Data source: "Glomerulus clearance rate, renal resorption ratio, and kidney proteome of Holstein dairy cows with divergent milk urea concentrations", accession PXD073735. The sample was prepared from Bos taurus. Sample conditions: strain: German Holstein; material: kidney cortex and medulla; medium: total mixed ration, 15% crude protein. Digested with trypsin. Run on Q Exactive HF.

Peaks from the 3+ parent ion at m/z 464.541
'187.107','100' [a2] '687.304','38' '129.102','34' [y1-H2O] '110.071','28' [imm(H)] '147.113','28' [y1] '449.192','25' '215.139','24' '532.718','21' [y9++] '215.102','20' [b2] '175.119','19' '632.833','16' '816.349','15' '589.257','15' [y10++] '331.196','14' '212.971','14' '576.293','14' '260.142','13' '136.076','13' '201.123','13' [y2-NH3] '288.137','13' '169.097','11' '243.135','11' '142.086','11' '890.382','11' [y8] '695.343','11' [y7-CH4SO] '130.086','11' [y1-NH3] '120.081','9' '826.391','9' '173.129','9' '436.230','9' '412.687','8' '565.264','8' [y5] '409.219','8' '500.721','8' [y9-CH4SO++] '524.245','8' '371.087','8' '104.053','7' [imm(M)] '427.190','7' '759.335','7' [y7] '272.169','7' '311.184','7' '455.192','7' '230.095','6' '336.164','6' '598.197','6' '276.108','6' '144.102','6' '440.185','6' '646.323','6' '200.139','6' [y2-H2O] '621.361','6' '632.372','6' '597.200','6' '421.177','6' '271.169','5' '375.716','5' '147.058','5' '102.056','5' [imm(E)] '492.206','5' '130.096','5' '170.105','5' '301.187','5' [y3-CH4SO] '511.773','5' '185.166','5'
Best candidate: DVLC[Propionamide]MGHAEM[Oxidation]AK, high, 98%
Chemical formula: C56H94N16O19S3; Intensity explained: 43%; Backbone bonds with an ion: 6 of 11; Taxon: Bos taurus; Stretches of unproven order: D1-V2, G6-H7, A8-A11